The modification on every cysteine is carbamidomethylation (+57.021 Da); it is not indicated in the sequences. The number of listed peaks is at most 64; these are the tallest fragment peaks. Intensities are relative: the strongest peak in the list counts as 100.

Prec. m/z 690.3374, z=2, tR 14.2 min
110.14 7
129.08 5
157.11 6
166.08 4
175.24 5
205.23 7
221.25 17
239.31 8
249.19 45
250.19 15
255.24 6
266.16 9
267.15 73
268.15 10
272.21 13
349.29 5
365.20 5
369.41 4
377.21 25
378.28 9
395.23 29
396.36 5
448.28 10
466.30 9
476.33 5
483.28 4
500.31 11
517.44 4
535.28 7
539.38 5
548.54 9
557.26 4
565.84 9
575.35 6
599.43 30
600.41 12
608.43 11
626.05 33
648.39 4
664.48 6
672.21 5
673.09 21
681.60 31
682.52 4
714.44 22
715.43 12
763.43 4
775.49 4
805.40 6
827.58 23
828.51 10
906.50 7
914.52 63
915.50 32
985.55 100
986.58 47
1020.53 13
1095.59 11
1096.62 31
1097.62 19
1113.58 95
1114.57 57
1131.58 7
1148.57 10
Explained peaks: {"y1+ +R": 175.24, "y2+ +P": 272.21, "y4+ +NN": 500.31, "y5+ +V": 599.43, "y6+ +D": 714.44, "y7+ +L": 827.58, "y8+ +S": 914.52, "y9+ +A": 985.55, "y10+ +Q": 1113.58, "y10++": 557.26, "y11++ +H": 626.05, "b2+ +EH": 267.15, "b3+ +Q": 395.23, "b4+ +A": 466.30, "y1-H2O+": 157.11, "y2-NH3+": 255.24, "y4-NH3+": 483.28, "y10-H2O+": 1095.59, "y10-NH3+": 1096.62, "y10-H2O++": 548.54, "b2-H2O+": 249.19, "b3-H2O+": 377.21, "b4-H2O+": 448.28, "b5-H2O+": 535.28, "b6-H2O+": 648.39, "b7-H2O+": 763.43, "a2+": 239.31, "precursor-H2O++": 681.60, "immonium H": 110.14, "b3+ 13C": 396.36, "y5+ 13C": 600.41, "y6+ 13C": 715.43, "y7+ 13C": 828.51, "y8+ 13C": 915.50, "y9+ 13C": 986.58, "y10-NH3+ 13C": 1097.62, "y10+ 13C": 1114.57}
Putative peptide: EHQASLDVNNPR
Conf.: high
Modifications: none
Elemental formula: C56H90N20O21
Theoretical neutral mass: 1378.6589 Da
Matched intensity: 81%
Bond coverage: 10 of 11
Measured neutral mass: 1378.660 Da
Residues whose order the peaks leave open: none

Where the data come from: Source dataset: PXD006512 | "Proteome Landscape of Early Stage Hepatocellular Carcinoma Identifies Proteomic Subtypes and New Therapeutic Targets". Organism of origin: Homo sapiens. Proteolytic enzyme: trypsin. Fragmentation was carried out by HCD, with Orbitrap Fusion as the instrument. MS2 resolution: low (0.5 m/z tolerance).